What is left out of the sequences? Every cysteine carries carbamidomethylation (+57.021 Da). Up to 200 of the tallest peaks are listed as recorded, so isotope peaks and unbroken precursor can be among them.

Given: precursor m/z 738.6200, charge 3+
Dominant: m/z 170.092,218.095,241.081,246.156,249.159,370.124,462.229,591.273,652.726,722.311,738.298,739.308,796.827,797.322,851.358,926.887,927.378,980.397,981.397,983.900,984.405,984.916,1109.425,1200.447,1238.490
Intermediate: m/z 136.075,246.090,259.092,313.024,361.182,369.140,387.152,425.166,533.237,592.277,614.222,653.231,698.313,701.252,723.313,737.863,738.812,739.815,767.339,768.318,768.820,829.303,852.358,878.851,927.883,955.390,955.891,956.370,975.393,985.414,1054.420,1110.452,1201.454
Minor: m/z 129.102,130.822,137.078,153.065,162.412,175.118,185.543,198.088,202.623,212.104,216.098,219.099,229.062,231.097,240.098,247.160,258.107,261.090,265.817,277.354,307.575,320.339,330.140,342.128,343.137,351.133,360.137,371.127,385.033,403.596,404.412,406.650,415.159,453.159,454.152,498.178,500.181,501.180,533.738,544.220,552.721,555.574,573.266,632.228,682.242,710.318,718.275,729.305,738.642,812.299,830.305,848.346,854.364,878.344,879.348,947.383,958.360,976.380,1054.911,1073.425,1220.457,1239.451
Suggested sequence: QEEMNSQQEEEEMETDAR via the M+1 peak
Estimated probability: 65%
Runners-up: QEEMNSQQ[+0.9840]EEEEMETDAR (prob. 20%); QEEMNSQ[+0.9840]QEEEEMETDAR (prob. 5%)
Protein match: Splicing factor 3B subunit 2 (SF3B2, Q13435)
Location: 284-301
Organism: Homo sapiens
Observed mass: 2212.838 Da (M+1 peak)
Peaks accounted for for the first candidate:
m/z 175.118: y1
m/z 198.088: int. SQ-H2O
m/z 216.098: int. SQ
m/z 218.095: int. MN-CO
m/z 219.099: int. MN-CO M+1
m/z 231.097: int. ET
m/z 240.098: b2-H2O
m/z 241.081: b2-NH3
m/z 246.090: int. MN
m/z 246.156: y2
m/z 247.160: y2 M+1
m/z 258.107: b2
m/z 259.092: int. EE
m/z 261.090: int. EM
m/z 330.140: int. NSQ
m/z 361.182: y3
m/z 369.140: b3-H2O
m/z 370.124: b3-NH3
m/z 371.127: b3-NH3 M+1
m/z 387.152: b3
m/z 462.229: y4
m/z 500.181: b4-H2O
m/z 501.180: b4-H2O M+1
m/z 573.266: y5-H2O
m/z 591.273: y5
m/z 592.277: y5 M+1
m/z 614.222: b5-H2O
m/z 632.228: b5
m/z 701.252: b6-H2O
m/z 722.311: y6
m/z 723.313: y6 M+1
m/z 829.303: b7-H2O
m/z 830.305: b7-H2O M+1
m/z 848.346: y14++
m/z 851.358: y7
m/z 852.358: y7 M+1
m/z 947.383: a8
m/z 958.360: b8-NH3
m/z 975.393: b8
m/z 980.397: y8
m/z 981.397: y8 M+1
m/z 1109.425: y9
m/z 1220.457: y10-H2O
m/z 1238.490: y10

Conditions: The origin of the sample is Homo sapiens. Digested with trypsin. Frag. method: HCD.